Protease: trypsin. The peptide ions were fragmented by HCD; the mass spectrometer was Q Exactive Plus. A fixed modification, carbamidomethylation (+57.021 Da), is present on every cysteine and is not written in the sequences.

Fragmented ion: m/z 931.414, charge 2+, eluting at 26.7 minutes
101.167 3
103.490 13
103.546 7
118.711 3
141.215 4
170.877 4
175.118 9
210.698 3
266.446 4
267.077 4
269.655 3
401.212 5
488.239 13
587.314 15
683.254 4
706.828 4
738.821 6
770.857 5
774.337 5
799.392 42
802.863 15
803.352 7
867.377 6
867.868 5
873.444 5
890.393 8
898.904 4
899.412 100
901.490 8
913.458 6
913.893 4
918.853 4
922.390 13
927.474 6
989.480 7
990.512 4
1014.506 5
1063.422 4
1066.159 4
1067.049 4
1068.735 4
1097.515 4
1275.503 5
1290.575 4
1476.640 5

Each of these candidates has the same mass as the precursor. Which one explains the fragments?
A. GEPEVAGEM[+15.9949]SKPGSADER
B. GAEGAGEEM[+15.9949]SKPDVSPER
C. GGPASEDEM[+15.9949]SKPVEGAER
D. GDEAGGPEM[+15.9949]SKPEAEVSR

GAEGAGEEM[+15.9949]SKPDVSPER, choice B. b and y ion matches: 1 for A, 14 for B, 1 for C and 1 for D.

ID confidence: 99%
Marked peaks: y(1) at 175.118 | y(3) at 401.212 | y(4) at 488.239 | y(5) at 587.314 | b(8)-H2O at 683.254 | y(13)-CH4SO^2 at 706.828 | y(13)^2 at 738.821 | y(15)-CH4SO^2 at 770.857 | y(14)^2 at 774.337 | y(7) at 799.392 | y(15)^2 at 802.863 | y(16)^2 at 867.377 | prec-H2O^2 at 922.390 | y(8) at 927.474 | y(9) at 1014.506 | b(11) at 1063.422 | b(13) at 1275.503 | y(11) at 1290.575 | y(13) at 1476.640